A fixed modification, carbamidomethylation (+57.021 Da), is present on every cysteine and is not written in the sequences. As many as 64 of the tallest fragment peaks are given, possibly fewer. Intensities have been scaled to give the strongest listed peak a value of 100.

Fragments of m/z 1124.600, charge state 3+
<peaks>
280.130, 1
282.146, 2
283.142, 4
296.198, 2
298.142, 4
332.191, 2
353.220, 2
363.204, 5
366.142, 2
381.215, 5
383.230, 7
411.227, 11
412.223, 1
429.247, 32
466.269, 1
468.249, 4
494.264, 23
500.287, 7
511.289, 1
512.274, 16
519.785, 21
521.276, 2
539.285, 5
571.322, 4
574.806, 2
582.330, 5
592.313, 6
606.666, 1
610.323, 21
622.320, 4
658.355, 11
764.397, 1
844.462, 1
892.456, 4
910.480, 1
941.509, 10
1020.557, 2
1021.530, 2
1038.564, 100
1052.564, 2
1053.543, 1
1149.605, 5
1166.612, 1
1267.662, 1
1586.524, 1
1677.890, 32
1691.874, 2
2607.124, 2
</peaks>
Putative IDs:
* PLLLTLLIHCTGSWAQ(+0.98)SVLTQPPSVSAAPGQK (possible, 45%)
* PLLLTLLIHCTGSWAQSVLTQPPSVSAAPGQK as its M+1 isotope (possible, 40%)
From protein: Immunoglobulin lambda variable 1-51 (IGLV1-51, P01701) | Observed mass: 3370.778 Da
Fragment assignments for the leading candidate: y3 +GQK (332.191), y4 +P (429.247), y5 +A (500.287), y6 +A (571.322), y7 +S (658.355), y9 +SV (844.462), y10 +P (941.509), y11 +P (1038.564), y11++ (519.785), y12 +Q (1166.612), y13 +T (1267.662), y4-NH3 (412.223), y11-H2O (1020.557), y11-NH3 (1021.530), y12-NH3 (1149.605), y12-H2O++ (574.806), y17-H2O (1677.890), PPS internal (282.146), PGQ internal (283.142), PPSV internal (381.215), PPSVS internal (468.249), PPSVSA internal (539.285)

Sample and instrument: Origin (species): Homo sapiens. Fragmentation method: HCD.